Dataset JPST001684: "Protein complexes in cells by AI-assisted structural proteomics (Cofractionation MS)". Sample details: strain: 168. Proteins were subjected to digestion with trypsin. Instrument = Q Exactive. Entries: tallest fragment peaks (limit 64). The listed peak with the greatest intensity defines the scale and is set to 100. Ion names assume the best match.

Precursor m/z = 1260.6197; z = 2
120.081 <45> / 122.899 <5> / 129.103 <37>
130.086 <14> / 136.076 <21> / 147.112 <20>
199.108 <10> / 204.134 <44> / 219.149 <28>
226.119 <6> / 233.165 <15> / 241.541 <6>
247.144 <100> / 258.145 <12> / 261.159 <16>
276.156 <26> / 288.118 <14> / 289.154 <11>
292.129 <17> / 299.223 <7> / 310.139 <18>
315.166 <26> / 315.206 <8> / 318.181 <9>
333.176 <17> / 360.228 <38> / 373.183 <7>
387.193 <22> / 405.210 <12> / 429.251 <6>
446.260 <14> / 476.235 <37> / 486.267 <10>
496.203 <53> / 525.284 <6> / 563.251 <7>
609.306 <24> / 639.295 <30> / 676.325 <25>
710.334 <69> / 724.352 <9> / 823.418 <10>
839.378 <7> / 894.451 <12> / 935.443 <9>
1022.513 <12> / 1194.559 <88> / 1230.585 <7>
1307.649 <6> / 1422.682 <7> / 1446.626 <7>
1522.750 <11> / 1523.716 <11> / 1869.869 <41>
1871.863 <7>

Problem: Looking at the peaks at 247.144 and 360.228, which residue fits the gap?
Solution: Observed difference: 113.084. Matching residue: leucine or isoleucine (L/I). Residue mass: 113.084.

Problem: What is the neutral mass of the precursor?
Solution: 2519.225 Da, calculated as (m/z − 1.00728) × 2.

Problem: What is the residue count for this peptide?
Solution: Peptide length = 23 residues.

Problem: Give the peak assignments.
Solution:
247.144	b2
1194.559	y11
710.334	y6
120.081	F immonium
1869.869	y17
360.228	b3
476.235	y4
129.103	y1-H2O
639.295	y5
219.149	a2
276.156	y2
676.325	PSYTNI internal
136.076	Y immonium
147.112	y1
292.129	FGS internal
261.159	FL internal
233.165	FL-CO internal
130.086	y1-NH3
258.145	y2-H2O
1022.513	y9
405.210	LFGS internal
894.451	y8
1522.750	y14
823.418	y7
935.443	y17(2+)
318.181	LFG internal
1307.649	y12

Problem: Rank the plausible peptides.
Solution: VFLFGSPSYTNIGDQAIAYAEEK (almost certain)